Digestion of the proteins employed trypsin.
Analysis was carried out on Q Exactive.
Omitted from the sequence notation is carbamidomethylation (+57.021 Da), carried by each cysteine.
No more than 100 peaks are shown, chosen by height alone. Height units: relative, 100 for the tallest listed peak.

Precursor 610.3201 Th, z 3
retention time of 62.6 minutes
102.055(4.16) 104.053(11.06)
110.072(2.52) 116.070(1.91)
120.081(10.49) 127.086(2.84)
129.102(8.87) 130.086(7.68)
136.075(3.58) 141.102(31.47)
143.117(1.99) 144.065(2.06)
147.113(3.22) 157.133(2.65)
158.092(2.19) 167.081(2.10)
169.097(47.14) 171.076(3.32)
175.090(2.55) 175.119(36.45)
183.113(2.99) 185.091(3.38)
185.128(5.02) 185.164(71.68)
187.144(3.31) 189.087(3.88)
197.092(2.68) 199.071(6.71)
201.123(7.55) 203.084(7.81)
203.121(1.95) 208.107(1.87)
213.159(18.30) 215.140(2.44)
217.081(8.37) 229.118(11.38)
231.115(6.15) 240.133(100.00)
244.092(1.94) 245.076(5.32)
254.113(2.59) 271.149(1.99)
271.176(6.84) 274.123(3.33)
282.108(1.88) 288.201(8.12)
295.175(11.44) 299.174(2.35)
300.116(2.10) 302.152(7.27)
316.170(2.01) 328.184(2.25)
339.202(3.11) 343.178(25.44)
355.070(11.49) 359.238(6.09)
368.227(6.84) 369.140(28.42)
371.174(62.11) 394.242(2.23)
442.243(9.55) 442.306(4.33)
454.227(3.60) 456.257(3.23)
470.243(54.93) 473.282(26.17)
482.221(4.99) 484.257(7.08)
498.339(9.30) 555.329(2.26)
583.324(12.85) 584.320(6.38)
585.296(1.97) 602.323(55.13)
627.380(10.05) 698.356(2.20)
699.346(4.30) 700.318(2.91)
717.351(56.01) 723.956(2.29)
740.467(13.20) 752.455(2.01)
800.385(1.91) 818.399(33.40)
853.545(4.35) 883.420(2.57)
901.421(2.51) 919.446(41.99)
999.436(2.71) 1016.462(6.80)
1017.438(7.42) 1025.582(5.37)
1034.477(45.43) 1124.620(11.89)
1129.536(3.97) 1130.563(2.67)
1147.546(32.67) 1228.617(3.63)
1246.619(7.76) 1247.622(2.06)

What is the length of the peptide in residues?
17 residues.

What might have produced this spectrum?
IVPAAMVIDTTDENALR
P(correct): 99%

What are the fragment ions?
immonium E at 102.055 | immonium M at 104.053 | int. PA-CO at 141.102 | int. AL-CO at 157.133 | y1-NH3+ at 158.092 | int. PA at 169.097 | int. AM-CO at 175.090 | y1+ at 175.119 | int. AL at 185.128 | a2+ at 185.164 | int. DT-CO at 189.087 | int. DT-H2O at 199.071 | int. ID-CO at 201.123 | int. AM at 203.084 | int. MV-CO at 203.121 | b2+ at 213.159 | int. DT at 217.081 | int. ID at 229.118 | int. MV at 231.115 | int. PAA at 240.133 | int. EN at 244.092 | int. DE at 245.076 | y2-NH3+ at 271.176 | int. AAM at 274.123 | y2+ at 288.201 | int. AMV at 302.152 | int. VID at 328.184 | int. VPAA at 339.202 | y3+ at 359.238 | int. PAAM at 371.174 | y4-NH3+ at 456.257 | int. PAAMV at 470.243 | y4+ at 473.282 | a6+ at 555.329 | b6+ at 583.324 | y5-NH3+ at 585.296 | y5+ at 602.323 | y6-H2O+ at 699.346 | y6-NH3+ at 700.318 | y6+ at 717.351 | y7-H2O+ at 800.385 | y7+ at 818.399 | y8+ at 919.446 | y9-H2O+ at 1016.462 | y9-NH3+ at 1017.438 | y9+ at 1034.477 | y10-H2O+ at 1129.536 | y10+ at 1147.546 | y11-H2O+ at 1228.617 | y11+ at 1246.619 | y11+ M+1 at 1247.622